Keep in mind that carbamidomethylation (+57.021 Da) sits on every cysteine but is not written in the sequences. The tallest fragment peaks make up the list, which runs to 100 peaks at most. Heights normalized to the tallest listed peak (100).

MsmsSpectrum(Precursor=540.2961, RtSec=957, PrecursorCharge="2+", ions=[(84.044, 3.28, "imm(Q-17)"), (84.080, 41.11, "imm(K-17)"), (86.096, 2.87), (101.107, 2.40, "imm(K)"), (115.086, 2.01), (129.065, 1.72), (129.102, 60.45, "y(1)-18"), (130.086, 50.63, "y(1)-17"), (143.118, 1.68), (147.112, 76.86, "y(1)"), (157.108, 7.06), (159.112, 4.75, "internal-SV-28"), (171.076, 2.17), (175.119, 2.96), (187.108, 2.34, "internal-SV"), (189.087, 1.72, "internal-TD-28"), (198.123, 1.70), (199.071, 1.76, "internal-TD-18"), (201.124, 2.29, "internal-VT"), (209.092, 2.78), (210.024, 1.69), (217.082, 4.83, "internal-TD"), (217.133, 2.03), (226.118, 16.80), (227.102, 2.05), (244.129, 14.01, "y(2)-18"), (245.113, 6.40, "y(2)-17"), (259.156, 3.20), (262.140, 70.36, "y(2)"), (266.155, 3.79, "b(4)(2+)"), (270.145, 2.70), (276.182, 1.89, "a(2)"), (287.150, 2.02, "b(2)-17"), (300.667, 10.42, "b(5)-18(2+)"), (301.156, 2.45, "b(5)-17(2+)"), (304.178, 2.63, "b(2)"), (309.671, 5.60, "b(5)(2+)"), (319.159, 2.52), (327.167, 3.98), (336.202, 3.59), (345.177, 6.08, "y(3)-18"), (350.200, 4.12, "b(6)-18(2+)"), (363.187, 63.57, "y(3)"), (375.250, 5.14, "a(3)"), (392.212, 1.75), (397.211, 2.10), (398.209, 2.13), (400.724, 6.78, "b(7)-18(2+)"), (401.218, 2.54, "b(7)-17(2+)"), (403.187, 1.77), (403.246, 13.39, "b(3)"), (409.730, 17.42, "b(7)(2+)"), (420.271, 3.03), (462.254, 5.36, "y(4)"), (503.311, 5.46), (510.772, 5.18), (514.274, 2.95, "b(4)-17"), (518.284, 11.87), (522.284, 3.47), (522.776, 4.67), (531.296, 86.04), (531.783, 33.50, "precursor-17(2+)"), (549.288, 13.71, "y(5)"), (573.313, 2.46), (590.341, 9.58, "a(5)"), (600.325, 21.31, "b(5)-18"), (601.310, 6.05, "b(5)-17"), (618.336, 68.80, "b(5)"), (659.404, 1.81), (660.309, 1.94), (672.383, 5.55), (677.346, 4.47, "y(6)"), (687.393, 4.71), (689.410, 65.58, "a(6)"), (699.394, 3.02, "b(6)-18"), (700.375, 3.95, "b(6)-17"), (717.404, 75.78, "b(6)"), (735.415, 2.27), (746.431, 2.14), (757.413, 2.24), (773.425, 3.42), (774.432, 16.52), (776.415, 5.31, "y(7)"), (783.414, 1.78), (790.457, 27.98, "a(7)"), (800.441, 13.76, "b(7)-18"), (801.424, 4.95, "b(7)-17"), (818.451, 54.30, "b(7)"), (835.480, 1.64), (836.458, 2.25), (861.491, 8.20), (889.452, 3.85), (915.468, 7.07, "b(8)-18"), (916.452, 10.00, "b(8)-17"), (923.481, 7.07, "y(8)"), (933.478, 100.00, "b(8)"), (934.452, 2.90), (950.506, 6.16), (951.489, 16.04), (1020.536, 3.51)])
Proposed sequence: RFVQSVTDK
Estimated probability: 99%
Other candidates: -
Monoisotopic mass: 1078.5771 Da
Precursor error: +0.5 ppm
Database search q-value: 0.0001
Observed mass: 1078.578 Da

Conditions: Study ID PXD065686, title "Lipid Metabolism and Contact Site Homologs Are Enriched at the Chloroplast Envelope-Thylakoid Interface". This sample is of Lathyrus oleraceus origin. Pea chloroplasts were lysed, and membranes were separated on discontinuous then continuous sucrose gradients. Fractions were TCA-precipitated, gel-loaded and digested in-gel with trypsin. Peptides were run by nano-LC-MS/MS on a CSH C18 column with an Orbitrap Eclipse and searched with Mascot. Sample conditions: material: chloroplast membrane fraction; extract: sucrose gradient membrane fraction, in-gel tryptic digest. The digest was prepared with trypsin. The spectra were recorded on Orbitrap Eclipse.